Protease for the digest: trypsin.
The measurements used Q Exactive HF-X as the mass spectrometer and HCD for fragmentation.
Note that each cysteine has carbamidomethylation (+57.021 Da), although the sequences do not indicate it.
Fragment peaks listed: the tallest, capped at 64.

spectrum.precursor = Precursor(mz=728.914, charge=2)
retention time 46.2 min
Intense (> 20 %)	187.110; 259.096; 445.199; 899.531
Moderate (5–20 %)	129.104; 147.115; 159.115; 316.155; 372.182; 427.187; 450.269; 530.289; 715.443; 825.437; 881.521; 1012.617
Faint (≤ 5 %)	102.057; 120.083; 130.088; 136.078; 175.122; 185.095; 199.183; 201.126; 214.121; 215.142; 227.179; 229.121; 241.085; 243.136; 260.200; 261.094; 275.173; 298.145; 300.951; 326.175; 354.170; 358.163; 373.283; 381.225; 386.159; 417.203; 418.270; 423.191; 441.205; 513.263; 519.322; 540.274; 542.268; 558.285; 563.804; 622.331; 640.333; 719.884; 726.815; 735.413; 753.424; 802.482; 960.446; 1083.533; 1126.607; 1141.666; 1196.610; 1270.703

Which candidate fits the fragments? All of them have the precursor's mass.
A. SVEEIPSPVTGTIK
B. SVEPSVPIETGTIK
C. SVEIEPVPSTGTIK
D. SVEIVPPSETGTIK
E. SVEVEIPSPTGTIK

The answer is A. Matched b and y ions: 15 for A, 9 for B, 12 for C, 8 for D and 8 for E.

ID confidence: probable
Matched peaks: Imm-E (102.057); y1-H2O (129.104); y1-NH3 (130.088); y1 (147.115); a2 (159.115); internal-PS (185.095); b2 (187.110); internal-VT (201.126); internal-TI (215.142); internal-VE (229.121); internal-EE-H2O (241.085); internal-EI (243.136); internal-EE (259.096); y2 (260.200); b3-H2O (298.145); b3 (316.155); internal-EEI-H2O (354.170); internal-VEE (358.163); internal-EEI (372.182); a4 (417.203); y4 (418.270); b4-H2O (427.187); b4 (445.199); y9^2 (450.269); y5 (519.322); a5 (530.289); b5-H2O (540.274); b5 (558.285); y7 (715.443); y8 (802.482); y9-H2O (881.521); y9 (899.531); y10 (1012.617); y11 (1141.666); y12 (1270.703)